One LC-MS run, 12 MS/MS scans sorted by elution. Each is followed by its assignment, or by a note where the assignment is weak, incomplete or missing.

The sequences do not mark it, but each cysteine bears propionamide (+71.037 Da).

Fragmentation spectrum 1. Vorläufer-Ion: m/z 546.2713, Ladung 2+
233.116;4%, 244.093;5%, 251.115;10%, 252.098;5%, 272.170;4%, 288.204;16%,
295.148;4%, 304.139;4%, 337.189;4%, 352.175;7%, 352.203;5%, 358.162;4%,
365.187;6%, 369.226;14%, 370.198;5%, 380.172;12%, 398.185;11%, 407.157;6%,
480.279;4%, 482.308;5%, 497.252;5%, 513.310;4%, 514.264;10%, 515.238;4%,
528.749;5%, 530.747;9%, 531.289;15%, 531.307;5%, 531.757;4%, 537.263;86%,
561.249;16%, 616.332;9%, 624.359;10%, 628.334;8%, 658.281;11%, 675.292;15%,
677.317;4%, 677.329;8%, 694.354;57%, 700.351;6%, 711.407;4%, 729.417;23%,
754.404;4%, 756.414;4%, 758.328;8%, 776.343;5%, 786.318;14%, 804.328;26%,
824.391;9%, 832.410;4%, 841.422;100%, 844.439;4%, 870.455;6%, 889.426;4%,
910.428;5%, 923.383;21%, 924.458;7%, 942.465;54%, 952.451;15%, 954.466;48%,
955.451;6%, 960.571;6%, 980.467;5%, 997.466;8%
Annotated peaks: 288.204 [y2 +LR] | 531.289 [y4 +NE] | 561.249 [b5] | 675.292 [b6 +N] | 804.328 [b7 +E] | 514.264 [y4-NH3] | 658.281 [b6-NH3] | 786.318 [b7-H2O] | 776.343 [a7] | 537.263 [precursor-H2O++]
Peptide candidates: {"ESSKENELR": "40%", "none of these": "60%"}
Measured neutral mass: 1090.528 Da

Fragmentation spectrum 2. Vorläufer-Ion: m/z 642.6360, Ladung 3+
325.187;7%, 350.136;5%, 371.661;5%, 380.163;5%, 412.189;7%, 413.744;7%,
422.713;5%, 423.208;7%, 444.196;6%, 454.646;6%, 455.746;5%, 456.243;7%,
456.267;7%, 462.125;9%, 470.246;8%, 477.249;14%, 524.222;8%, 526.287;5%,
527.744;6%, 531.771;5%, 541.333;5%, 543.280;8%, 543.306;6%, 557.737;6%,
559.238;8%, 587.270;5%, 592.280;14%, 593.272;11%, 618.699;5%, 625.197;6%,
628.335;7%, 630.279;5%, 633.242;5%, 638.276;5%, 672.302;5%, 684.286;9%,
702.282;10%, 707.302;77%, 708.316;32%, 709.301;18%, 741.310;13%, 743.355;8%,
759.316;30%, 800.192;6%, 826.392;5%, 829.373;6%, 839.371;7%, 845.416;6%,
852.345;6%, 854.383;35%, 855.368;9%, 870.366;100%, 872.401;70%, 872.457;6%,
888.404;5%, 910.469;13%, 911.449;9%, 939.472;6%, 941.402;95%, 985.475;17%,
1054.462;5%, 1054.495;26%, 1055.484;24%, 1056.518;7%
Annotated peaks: 477.249 [y4] | 592.280 [y5 +D] | 707.302 [y6 +D] | 870.366 [y7 +Y] | 941.402 [y8 +A] | 1054.495 [y9 +I] | 527.744 [y9++] | 587.270 [b5] | 702.282 [b6 +D] | 759.316 [b7 +G] | 380.163 [b7++] | 872.401 [b8 +I] | 985.475 [b9 +I] | 1056.518 [b10 +A] | 852.345 [y7-H2O] | 684.286 [b6-H2O] | 741.310 [b7-H2O] | 854.383 [b8-H2O] | 855.368 [b8-NH3] | 350.136 [int(AYD)] | 462.125 [int(DDCG)]
Peptide candidates: {"EKEAEDGIIAYDDCGVK": "99%"}
Modifications: only the fixed ones | Bonds covered: 9 of 16 | Measured neutral mass: 1924.886 Da

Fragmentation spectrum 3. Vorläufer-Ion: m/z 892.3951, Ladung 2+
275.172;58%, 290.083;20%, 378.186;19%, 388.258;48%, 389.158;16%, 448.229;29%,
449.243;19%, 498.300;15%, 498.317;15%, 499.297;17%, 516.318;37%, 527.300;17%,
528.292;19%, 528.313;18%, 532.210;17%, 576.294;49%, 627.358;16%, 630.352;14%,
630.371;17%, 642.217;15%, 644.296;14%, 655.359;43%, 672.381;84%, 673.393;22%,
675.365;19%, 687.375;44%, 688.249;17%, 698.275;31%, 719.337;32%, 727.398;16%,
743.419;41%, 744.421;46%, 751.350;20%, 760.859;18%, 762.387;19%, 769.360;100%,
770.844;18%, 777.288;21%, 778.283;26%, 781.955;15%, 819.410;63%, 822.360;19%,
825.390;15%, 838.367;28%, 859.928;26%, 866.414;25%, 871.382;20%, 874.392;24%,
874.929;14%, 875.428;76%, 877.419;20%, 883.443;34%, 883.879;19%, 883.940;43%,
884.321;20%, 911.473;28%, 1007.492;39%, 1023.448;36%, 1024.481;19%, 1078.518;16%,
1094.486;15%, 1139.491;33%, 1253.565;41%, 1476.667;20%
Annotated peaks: 448.229 [y3 +WSR] | 576.294 [y4 +Q] | 675.365 [y5 +V] | 762.387 [y6 +S] | 819.410 [y7 +G] | 1007.492 [y9 +ST] | 1078.518 [y10 +A] | 769.360 [y14++] | 532.210 [b5] | 777.288 [b7 +CA] | 688.249 [b6-H2O] | 883.879 [precursor-NH3++]
Peptide candidates: {"MDPSTCASTGSVQWSR": "99%"}
Modifications: only the fixed ones | Bonds covered: 9 of 15 | Measured neutral mass: 1782.776 Da

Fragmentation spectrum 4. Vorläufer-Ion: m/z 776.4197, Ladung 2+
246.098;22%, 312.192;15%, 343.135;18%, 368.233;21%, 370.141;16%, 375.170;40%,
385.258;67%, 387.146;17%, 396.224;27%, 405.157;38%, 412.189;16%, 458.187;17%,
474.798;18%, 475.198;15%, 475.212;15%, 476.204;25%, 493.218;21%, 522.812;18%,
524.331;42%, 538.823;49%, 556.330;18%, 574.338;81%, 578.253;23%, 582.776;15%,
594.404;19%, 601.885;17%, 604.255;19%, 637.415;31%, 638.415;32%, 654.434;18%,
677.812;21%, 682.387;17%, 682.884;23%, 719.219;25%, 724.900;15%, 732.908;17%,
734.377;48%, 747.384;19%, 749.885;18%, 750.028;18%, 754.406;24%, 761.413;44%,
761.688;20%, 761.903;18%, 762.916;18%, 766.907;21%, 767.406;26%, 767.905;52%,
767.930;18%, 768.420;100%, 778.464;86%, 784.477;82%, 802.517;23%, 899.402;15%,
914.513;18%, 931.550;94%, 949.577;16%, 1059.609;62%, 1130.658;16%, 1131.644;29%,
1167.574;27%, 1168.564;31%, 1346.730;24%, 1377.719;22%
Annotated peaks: 385.258 [y3 +PLR] | 654.434 [y5 +LR] | 474.798 [y7++ +FF] | 538.823 [y8++ +Q] | 574.338 [y9++ +A] | 682.387 [y11++ +SE] | 732.908 [y12++ +T] | 405.157 [b4] | 476.204 [b5 +A] | 604.255 [b6 +Q] | 1167.574 [b10] | 1377.719 [b12 +PL] | 368.233 [y3-NH3] | 524.331 [y4-NH3] | 637.415 [y5-NH3] | 784.477 [y6-NH3] | 931.550 [y7-NH3] | 1059.609 [y8-NH3] | 1130.658 [y9-NH3] | 1346.730 [y11-NH3] | 387.146 [b4-H2O] | 458.187 [b5-H2O] | 767.406 [precursor-H2O++] | 767.905 [precursor-NH3++] | 682.884 [y11++ M+1]
Peptide candidates: {"STSEAQFFLRPLR": "99%"}
Modifications: none | Bonds covered: 8 of 12 | Measured neutral mass: 1550.825 Da

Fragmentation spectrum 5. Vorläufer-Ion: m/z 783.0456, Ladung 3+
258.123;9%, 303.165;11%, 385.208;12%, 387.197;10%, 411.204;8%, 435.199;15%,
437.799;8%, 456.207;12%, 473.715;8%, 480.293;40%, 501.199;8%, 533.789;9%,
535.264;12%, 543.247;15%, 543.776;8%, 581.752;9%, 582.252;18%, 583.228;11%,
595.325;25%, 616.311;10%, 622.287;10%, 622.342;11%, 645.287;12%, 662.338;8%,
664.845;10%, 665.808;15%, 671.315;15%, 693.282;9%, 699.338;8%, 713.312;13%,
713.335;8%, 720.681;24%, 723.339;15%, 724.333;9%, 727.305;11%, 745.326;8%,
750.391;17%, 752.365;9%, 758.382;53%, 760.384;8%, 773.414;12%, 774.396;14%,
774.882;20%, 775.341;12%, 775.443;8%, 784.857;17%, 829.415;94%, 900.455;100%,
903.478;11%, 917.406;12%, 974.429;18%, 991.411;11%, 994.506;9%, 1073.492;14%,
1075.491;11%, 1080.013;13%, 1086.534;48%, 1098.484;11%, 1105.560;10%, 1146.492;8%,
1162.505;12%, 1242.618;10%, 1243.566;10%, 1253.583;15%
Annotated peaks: 480.293 [y4] | 595.325 [y5 +D] | 758.382 [y6 +Y] | 829.415 [y7 +A] | 900.455 [y8 +A] | 1086.534 [y9 +W] | 543.776 [y9++] | 1242.618 [y11 +GV] | 1080.013 [y19++] | 1162.505 [b11] | 713.312 [b7-H2O] | 1243.566 [b12-H2O] | 258.123 [int(WA)] | 456.207 [int(PTQE)]
Peptide candidates: {"TSPTQESCTVGVWAAYDPVHK": "90%"}
Modifications: only the fixed ones | Bonds covered: 9 of 20 | Measured neutral mass: 2346.115 Da

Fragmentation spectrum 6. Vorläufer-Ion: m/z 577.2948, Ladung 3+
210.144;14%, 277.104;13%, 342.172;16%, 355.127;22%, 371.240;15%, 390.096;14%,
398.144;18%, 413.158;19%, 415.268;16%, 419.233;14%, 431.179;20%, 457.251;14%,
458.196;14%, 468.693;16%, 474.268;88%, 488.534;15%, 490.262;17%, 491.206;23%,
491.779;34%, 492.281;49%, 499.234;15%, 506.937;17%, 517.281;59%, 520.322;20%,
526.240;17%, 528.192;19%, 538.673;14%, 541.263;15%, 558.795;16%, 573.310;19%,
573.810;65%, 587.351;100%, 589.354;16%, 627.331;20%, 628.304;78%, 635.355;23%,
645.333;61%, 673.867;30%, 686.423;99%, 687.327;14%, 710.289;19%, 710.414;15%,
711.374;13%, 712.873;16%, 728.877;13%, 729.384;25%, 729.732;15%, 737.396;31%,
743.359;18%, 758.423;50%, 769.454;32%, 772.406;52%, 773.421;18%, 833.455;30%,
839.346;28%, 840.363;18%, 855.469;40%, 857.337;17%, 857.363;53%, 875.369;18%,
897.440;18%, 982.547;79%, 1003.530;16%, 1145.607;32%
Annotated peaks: 474.268 [y4] | 587.351 [y5 +I] | 686.423 [y6 +V] | 833.455 [y7 +M(+15.99)] | 558.795 [y9++ +PW] | 711.374 [b6] | 897.440 [b7 +W] | 769.454 [y7-CH4SO]
Peptide candidates: {"LKEDQPWM(+15.99)VIEGIR": "90%"}
Modifications: oxidation on M8 | Bonds covered: 6 of 13 | Measured neutral mass: 1728.863 Da

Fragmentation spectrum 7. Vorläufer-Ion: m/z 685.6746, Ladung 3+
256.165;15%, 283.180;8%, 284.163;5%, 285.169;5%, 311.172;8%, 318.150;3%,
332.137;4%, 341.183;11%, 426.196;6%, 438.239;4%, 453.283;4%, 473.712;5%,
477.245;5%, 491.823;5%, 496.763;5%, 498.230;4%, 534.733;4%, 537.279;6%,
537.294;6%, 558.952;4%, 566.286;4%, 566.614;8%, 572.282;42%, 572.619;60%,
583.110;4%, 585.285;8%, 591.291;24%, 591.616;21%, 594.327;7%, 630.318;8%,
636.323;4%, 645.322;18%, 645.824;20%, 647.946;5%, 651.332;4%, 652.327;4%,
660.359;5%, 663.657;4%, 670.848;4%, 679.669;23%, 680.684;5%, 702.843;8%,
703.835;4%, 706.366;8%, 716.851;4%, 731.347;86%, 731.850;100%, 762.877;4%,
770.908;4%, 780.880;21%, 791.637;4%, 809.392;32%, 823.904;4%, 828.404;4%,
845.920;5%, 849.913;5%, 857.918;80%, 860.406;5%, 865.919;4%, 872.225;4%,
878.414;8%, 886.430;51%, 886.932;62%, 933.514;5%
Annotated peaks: 706.366 [y5] | 537.294 [y9++] | 645.322 [y11++ +SE] | 702.843 [y12++ +D] | 731.347 [y13++ +G] | 780.880 [y14++ +V] | 809.392 [y15++ +G] | 857.918 [y16++ +P] | 886.430 [y17++ +G] | 591.291 [y17+++] | 284.163 [b3 +(+42.01)-AGL] | 341.183 [b4 +G] | 438.239 [b5 +P] | 594.327 [b7 +GV] | 332.137 [y2-NH3] | 636.323 [y11-H2O++] | 477.245 [b6-H2O] | 256.165 [a3] | 679.669 [precursor-H2O+++] | 311.172 [int(GPGV)] | 426.196 [int(PGVGD)] | 645.824 [y11++ M+1] | 731.850 [y13++ M+1] | 886.932 [y17++ M+1]
Peptide candidates: {"(+42.01)-AGLGPGVGDSEGGPRPLFCR": "90%"}
Modifications: acetylation on the N-terminus | Bonds covered: 9 of 19 | Measured neutral mass: 2054.002 Da

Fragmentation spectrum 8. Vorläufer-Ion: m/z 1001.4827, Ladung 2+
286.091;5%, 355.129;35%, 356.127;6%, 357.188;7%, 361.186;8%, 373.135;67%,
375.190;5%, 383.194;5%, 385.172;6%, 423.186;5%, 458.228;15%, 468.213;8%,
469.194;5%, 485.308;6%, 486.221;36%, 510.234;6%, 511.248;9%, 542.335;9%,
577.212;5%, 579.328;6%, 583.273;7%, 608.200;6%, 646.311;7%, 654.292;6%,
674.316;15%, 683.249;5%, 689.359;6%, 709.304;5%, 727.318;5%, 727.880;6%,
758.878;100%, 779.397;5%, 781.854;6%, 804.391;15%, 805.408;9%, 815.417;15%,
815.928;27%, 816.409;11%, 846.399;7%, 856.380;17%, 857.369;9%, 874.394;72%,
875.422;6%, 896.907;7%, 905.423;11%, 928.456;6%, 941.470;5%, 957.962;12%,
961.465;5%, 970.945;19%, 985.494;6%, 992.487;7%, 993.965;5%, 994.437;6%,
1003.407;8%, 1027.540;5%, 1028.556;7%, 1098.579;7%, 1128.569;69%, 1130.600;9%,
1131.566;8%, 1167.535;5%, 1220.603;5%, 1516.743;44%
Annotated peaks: 485.308 [y4] | 542.335 [y5 +G] | 689.359 [y6 +M(+15.99)] | 804.391 [y7 +D] | 1128.569 [y10 +PNI] | 1516.743 [y14] | 758.878 [y14++] | 815.417 [y15++ +L] | 373.135 [b3 +EDQ] | 486.221 [b4 +L] | 583.273 [b5 +P] | 727.318 [b7 +SG] | 874.394 [b8 +F] | 928.456 [y17-NH3++] | 355.129 [b3-H2O] | 468.213 [b4-H2O] | 469.194 [b4-NH3] | 856.380 [b8-H2O] | 857.369 [b8-NH3] | 458.228 [a4] | 846.399 [a8] | 992.487 [precursor-H2O++]
Peptide candidates: {"EDQLPSGFPNIDM(+15.99)GPQLK": "99%"}
Modifications: oxidation on M13 | Bonds covered: 9 of 17 | Measured neutral mass: 2000.951 Da

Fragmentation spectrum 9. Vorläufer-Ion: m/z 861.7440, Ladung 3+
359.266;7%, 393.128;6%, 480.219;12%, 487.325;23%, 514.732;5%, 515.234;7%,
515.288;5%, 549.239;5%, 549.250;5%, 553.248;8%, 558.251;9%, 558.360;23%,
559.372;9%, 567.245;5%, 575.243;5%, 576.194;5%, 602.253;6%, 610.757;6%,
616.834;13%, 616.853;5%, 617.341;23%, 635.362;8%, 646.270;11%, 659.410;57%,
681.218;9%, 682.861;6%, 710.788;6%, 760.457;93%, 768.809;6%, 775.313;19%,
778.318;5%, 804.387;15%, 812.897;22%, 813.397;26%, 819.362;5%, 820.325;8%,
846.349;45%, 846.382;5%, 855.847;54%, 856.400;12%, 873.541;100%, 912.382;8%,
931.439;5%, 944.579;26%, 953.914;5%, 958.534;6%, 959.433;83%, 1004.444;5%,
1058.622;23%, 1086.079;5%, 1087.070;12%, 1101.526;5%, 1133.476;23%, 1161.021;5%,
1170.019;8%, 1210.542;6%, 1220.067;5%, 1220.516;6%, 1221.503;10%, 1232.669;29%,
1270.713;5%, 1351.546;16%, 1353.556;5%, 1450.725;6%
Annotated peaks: 359.266 [y3 +IVK] | 487.325 [y4 +Q] | 558.360 [y5 +A] | 659.410 [y6 +T] | 760.457 [y7 +T] | 873.541 [y8 +L] | 944.579 [y9 +A] | 1058.622 [y10 +N] | 1232.669 [y11 +C] | 616.834 [y11++] | 812.897 [y14++ +CSM] | 646.270 [b6] | 775.313 [b7 +E] | 846.349 [b8 +A] | 959.433 [b9 +I] | 480.219 [b9++] | 1133.476 [b10 +C] | 567.245 [b10++] | 1220.516 [b11 +S] | 610.757 [b11++] | 1351.546 [b12 +M] | 820.325 [b14++ +CN] | 855.847 [b15++ +A] | 912.382 [b16++ +L] | 804.387 [y14-NH3++] | 602.253 [b11-NH3++] | 953.914 [b17-H2O++] | 1161.021 [b21-NH3++] | 1210.542 [b22-NH3++] | 931.439 [a9] | 393.128 [int(CSM)] | 813.397 [y14++ M+1]
Peptide candidates: {"KTDDDAEAICSMCNALTTAQIVK": "99%"}
Modifications: only the fixed ones | Bonds covered: 15 of 22 | Measured neutral mass: 2582.210 Da

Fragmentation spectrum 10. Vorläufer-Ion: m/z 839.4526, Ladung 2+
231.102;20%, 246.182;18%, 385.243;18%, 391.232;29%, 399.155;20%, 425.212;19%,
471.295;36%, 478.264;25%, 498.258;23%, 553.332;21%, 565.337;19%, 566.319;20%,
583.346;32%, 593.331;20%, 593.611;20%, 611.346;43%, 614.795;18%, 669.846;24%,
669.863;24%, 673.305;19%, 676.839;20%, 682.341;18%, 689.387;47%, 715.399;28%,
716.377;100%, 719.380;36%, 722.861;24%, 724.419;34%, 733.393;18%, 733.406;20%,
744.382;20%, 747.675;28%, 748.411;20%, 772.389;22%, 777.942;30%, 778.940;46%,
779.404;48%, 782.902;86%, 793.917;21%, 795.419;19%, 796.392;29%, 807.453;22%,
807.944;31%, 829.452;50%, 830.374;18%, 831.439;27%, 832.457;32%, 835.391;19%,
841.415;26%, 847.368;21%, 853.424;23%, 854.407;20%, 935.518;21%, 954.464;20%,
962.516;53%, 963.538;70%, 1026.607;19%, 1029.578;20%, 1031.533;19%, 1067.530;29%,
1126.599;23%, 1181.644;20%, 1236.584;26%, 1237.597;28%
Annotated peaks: 246.182 [y2 +VK] | 853.424 [y7] | 954.464 [y8 +T] | 1067.530 [y9 +L] | 669.846 [y12++ +GTI] | 782.902 [y14++ +PE] | 498.258 [b5] | 611.346 [b6 +I] | 724.419 [b7 +L] | 835.391 [y7-H2O] | 593.331 [b6-H2O] | 807.453 [b8-H2O] | 583.346 [a6]
Peptide candidates: {"IPEGTILTMDM(+15.99)LTVK": "50%", "IPEGTILTM(+15.99)DMLTVK": "45%"}
Measured neutral mass: 1676.891 Da

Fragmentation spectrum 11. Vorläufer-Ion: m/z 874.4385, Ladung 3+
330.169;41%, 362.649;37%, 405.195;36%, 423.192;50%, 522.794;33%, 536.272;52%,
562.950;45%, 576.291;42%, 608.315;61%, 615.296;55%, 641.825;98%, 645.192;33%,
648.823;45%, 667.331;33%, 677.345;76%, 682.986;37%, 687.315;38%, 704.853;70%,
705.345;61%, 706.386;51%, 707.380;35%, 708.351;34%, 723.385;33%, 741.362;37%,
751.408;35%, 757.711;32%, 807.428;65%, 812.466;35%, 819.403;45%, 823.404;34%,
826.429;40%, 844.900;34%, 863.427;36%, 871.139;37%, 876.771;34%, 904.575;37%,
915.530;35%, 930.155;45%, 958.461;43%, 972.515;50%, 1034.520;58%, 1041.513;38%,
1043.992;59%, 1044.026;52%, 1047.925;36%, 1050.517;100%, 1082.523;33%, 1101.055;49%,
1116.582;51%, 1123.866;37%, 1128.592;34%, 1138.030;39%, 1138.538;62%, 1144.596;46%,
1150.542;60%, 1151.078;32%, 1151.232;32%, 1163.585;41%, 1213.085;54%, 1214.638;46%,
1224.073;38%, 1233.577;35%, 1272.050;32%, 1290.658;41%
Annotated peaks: 423.192 [y3 +EM(+15.99)K] | 536.272 [y4 +L] | 706.386 [y6 +GL] | 807.428 [y7 +T] | 1050.517 [y9 +DQ] | 1163.585 [y10 +L] | 704.853 [y12++ +CA] | 751.408 [b8] | 958.461 [b18++] | 1034.520 [b20-H2O++]
Peptide candidates: {"AATTGHVIDIYACALDQTGLLEM(+15.99)K": "90%"}
Modifications: oxidation on M23 | Bonds covered: 8 of 23 | Measured neutral mass: 2620.294 Da

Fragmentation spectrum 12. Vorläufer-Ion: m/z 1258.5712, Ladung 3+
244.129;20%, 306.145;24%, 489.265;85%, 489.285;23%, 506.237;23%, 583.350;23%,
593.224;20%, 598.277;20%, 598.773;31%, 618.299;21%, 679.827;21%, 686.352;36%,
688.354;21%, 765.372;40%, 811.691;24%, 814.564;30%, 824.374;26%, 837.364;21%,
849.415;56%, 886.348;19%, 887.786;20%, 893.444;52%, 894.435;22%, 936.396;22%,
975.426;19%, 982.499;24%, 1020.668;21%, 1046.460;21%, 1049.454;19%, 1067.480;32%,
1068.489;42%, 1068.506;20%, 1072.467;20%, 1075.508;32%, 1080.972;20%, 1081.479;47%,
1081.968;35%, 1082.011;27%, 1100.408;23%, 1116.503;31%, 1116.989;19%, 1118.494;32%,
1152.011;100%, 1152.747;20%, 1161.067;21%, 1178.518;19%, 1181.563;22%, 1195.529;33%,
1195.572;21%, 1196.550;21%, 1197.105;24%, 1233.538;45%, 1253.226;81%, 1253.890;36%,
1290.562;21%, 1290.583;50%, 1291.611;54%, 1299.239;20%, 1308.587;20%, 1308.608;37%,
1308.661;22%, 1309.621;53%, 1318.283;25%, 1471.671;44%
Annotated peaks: 489.265 [y4] | 618.299 [y5 +E] | 765.372 [y6 +F] | 893.444 [y7 +Q] | 1067.480 [y8 +C] | 1195.529 [y9 +Q] | 598.277 [y9++] | 1308.608 [y10 +I] | 1471.671 [y11 +Y] | 686.352 [b6] | 849.415 [b7 +Y] | 1075.508 [b9 +PE] | 1309.621 [b11 +YA] | 244.129 [y2-NH3] | 1049.454 [y8-H2O] | 1178.518 [y9-NH3] | 1152.011 [y19-H2O++] | 1291.611 [b11-H2O] | 306.145 [int(AAY)] | 1068.489 [y8 M+1]
Peptide candidates: {"SPLTICYPEYAGSNTYEEAAAYIQCQFEDLNK": "90%"}
Modifications: only the fixed ones | Bonds covered: 12 of 31 | Measured neutral mass: 3772.692 Da

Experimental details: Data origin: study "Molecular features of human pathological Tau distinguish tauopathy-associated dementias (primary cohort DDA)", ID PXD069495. The sample was sourced from Homo sapiens. Recorded for this sample: material: cerebral cortex; clinical group: chronic traumatic encephalopathy; extract: sarkosyl-insoluble fraction. Enzymatic digestion was performed using trypsin. The measurements were made on timsTOF Pro.